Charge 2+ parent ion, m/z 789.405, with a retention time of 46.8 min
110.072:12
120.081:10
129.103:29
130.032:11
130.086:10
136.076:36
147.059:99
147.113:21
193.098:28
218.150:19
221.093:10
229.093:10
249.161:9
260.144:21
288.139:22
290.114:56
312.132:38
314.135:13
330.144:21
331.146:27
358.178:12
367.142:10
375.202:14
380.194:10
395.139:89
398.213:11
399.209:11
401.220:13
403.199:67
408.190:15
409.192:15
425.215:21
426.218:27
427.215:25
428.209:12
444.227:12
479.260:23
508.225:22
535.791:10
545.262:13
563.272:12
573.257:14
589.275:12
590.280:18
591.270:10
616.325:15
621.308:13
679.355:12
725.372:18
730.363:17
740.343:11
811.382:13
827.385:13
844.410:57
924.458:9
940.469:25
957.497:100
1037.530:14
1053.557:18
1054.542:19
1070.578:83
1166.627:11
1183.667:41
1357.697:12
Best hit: GYC[Propionamide]LIINNHNFAK (strong, 90%)
Calculated mass: 1576.7820 Da
Share of listed intensity explained: 54%
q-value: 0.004
Protein's organism: Homo sapiens
Order not fixed by the main ion series: G1-Y2, N10-F11
Ions assigned: y8 957.497, b3 395.139, y9 1070.578, y7 844.410, y10 1183.667, Imm-Y 136.076, y1-H2O 129.103, a2 193.098, y8-NH3 940.469, y4 479.260, internal C[Propionamide]L 288.139, b4 508.225, y1 147.113, internal C[Propionamide]L-CO 260.144, y2 218.150, y9-NH3 1053.557, y6 730.363, y5 616.325, internal C[Propionamide]LI 401.220, b5 621.308, y7-NH3 827.385, Imm-H 110.072, y11²⁺ 679.355, y11 1357.697, y10-NH3 1166.627, b2 221.093, internal NN 229.093, y9²⁺ 535.791, y1-NH3 130.086, a3 367.142, Imm-F 120.081

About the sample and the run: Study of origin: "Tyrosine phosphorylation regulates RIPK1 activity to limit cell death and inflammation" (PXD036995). The sample analysed here came from Homo sapiens. The study asks how tyrosine phosphorylation of RIPK1 regulates TNF-induced cell death and inflammation. For the proteomics part, Flag-tagged human RIPK1 was overexpressed in HEK293T cells and immunoprecipitated to identify associated proteins, including candidate kinases, by LC-MS/MS of excised gel bands. Sample conditions: strain: HEK293T; material: cells; genotype: overexpression of Flag-tagged human RIPK1; treatment: anti-Flag pull-down of Flag-RIPK1; extract: anti-Flag immunoprecipitate, in-gel tryptic digest. Digestion protease: trypsin. Acquired on Orbitrap Fusion with HCD.